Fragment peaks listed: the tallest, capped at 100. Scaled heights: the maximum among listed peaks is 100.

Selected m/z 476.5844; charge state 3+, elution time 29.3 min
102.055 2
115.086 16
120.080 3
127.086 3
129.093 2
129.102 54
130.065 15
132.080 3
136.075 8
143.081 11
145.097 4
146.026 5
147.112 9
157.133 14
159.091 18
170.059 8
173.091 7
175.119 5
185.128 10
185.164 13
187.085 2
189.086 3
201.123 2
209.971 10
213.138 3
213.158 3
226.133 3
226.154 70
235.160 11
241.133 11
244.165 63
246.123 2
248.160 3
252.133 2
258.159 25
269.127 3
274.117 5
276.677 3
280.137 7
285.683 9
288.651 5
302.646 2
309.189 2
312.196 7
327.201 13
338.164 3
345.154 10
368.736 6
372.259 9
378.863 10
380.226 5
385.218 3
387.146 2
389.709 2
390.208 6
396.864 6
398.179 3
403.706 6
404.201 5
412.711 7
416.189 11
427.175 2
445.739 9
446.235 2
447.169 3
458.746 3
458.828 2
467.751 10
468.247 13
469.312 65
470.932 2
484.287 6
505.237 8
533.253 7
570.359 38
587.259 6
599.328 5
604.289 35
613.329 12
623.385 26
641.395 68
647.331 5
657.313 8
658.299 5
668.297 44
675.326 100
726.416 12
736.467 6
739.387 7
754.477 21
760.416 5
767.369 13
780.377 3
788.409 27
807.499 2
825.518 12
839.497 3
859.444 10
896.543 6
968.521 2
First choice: AATSEEILEVHTK
P(correct): 90%
Close rivals: nothing close
Modified residues: none | Molecular formula: C61H102N16O23 | Share of listed intensity explained: 11% | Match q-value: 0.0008 | Organism: Saccharomyces cerevisiae | Precursor neutral mass: 1426.731 Da | Residues whose order the peaks leave open: T3-E6
Explained peaks: imm E = 102.055, a(2) = 115.086, y(1)-H2O = 129.102, b(2) = 143.081, y(1) = 147.112, y(2) = 248.160, y(3) = 385.218, y(4) = 484.287, y(5) = 613.329, y(6) = 726.416, y(7) = 839.497

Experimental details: Biological source: Saccharomyces cerevisiae. The study tests whether N-terminal acetyltransferases NatA, NatB and NatC bind translating ribosomes that make specific sets of proteins, especially mitochondrial precursors for NatC. Protein A-tagged catalytic subunits (Ard1p, Nat3p, Mak3p) were immunoprecipitated by selective translating ribosome affinity purification, with an untagged strain as control. Co-purified proteins were identified by label-free LC-MS/MS in two independent experiments. Digestion was done with trypsin. For these measurements the instrument was Q Exactive and fragmentation was done by HCD.